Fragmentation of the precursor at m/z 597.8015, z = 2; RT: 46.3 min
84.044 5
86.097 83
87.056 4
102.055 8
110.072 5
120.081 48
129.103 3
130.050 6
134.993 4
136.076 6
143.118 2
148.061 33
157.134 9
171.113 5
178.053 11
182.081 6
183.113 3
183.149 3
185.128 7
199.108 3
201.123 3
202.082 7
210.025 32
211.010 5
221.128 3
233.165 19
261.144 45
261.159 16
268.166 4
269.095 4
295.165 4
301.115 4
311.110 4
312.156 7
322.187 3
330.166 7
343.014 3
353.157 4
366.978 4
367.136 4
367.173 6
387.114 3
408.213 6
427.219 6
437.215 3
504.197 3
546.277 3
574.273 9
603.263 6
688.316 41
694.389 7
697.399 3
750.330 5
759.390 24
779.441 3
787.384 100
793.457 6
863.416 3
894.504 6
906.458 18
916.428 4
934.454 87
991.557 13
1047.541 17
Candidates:
1) ALHDHNVFLE, probability 99%
Elemental formula: C54H79N15O16; Theoretical neutral mass: 1193.5829 Da; Precursor mass error: +4.6 ppm; Bond coverage: 8 of 9; Organism: Tenebrio molitor; Neutral mass: 1193.588 Da; Order taken from the database: A1-L2
Fragment ions:
| m/z | ion |
|---|---|
| 787.384 | b7 |
| 934.454 | b8 |
| 86.097 | imm. L/I |
| 120.081 | imm. F |
| 261.144 | y2 |
| 688.316 | b6 |
| 148.061 | y1 |
| 759.390 | a7 |
| 233.165 | int(FL-CO) |
| 906.458 | a8 |
| 1047.541 | b9 |
| 261.159 | int(FL) |
| 157.134 | a2 |
| 574.273 | b5 |
| 102.055 | imm. E |
| 185.128 | b2 |
| 130.050 | y1-H2O |
| 408.213 | y3 |
| 110.072 | imm. H |
| 84.044 | imm. E-H2O |
| 87.056 | imm. N |
| 367.136 | int(DHN) |
| 322.187 | b3 |
| 546.277 | a5 |
| 504.197 | int(HDHN) |
| 437.215 | b4 |

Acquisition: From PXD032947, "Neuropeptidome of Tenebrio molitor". Organism: Tenebrio molitor. There was no protease digestion in this experiment. Acquisition instrument: Q Exactive.